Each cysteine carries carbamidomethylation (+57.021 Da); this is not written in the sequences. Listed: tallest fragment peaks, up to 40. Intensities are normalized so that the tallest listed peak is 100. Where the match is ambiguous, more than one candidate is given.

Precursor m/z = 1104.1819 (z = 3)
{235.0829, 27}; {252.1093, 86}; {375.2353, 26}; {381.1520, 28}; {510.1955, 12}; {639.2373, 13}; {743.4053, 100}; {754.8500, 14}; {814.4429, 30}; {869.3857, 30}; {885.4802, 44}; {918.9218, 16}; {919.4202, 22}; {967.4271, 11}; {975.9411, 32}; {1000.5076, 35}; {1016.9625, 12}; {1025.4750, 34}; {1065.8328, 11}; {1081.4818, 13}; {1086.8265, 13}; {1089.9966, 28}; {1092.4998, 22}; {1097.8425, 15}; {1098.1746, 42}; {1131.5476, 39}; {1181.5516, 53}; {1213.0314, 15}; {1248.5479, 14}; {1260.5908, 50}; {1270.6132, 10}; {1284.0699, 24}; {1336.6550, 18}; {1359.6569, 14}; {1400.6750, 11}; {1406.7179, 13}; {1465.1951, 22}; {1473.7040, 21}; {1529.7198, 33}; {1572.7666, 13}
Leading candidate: NHEEEMNALRGQVGGDVNVEMDAAPGVDLSR at M+1 - strong, 90%
Theoretical neutral mass: 3308.5150 Da
Explained intensity: 88%
Bond coverage: 16 of 30
Protein match: Keratin, type I cytoskeletal 14 (KRT14, P02533)
Protein's organism: Homo sapiens
Measured neutral mass: 3309.524 Da (M+1 peak)
Order not shown by the fragments: M6-V13, G14-D16, P25-D28, L29-R31
Identified fragments: y3 (375.2353), y7 (743.4053), y8 (814.4429), y9 (885.4802), y10 (1000.5076), y11 (1131.5476), y12 (1260.5908), y13 (1359.6569), y14 (1473.7040), y15 (1572.7666), y27++ (1400.6750), y28++ (1465.1951), y29++ (1529.7198), y30+++ (1065.8328), b2 (252.1093), b3 (381.1520), b4 (510.1955), b5 (639.2373), b13++ (754.8500), b16++ (869.3857), b17++ (918.9218), b18++ (975.9411), b19++ (1025.4750), b20++ (1089.9966), b22++ (1213.0314), b23++ (1248.5479), b24++ (1284.0699), b2-NH3 (235.0829), b18-NH3++ (967.4271), b19-NH3++ (1016.9625), b20-NH3++ (1081.4818), p-H2O+++ (1097.8425), p-NH3+++ (1098.1746), b17++ isotope (919.4202)

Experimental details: This sample is of Homo sapiens origin. Conditions of this sample: material: saliva; clinical group: healthy; fraction: 6. Enzyme used for proteolysis: trypsin. Fragmentation mode: HCD.